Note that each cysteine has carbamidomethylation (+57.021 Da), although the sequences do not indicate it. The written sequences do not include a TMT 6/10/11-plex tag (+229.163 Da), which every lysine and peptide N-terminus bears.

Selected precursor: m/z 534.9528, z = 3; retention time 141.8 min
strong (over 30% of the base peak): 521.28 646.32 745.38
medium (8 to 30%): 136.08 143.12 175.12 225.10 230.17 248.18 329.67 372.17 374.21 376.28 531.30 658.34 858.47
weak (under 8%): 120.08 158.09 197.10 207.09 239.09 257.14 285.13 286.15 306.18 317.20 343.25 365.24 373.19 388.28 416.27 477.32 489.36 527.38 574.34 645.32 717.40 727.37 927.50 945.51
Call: SVDDVLSHFAQR 0.99
Modifications: only the fixed ones
Molecular formula: C67[13C]4H112N19[15N]O22
Precursor error: +0.1 ppm
Protein's organism: Homo sapiens
Residues whose order the peaks leave open: V5-L6, A10-Q11
Assignments:
120.08 immonium F
158.09 y1-NH3+
175.12 y1+
197.10 int. SH-CO
207.09 int. SH-H2O
225.10 int. SH
230.17 tag ion
257.14 int. HF-CO
285.13 int. HF
286.15 y2-NH3+
317.20 b1+
329.67 y5++
372.17 int. SHF
373.19 y6++
374.21 y3+
388.28 a2+
416.27 b2+
521.28 y4+
531.30 b3+
646.32 b4+
658.34 y5+
727.37 y6-H2O+
927.50 b7-H2O+
945.51 b7+

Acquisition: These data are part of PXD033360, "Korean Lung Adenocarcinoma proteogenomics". The material is from Homo sapiens. The sample: material: lung tissue; clinical group: never-smoker lung adenocarcinoma without EGFR or ALK alteration; extract: tryptic peptides, high-pH reversed-phase fraction, global proteome; fraction: 6. Peptides were generated by digestion with trypsin. Fragmentation by HCD; spectra measured on Q Exactive.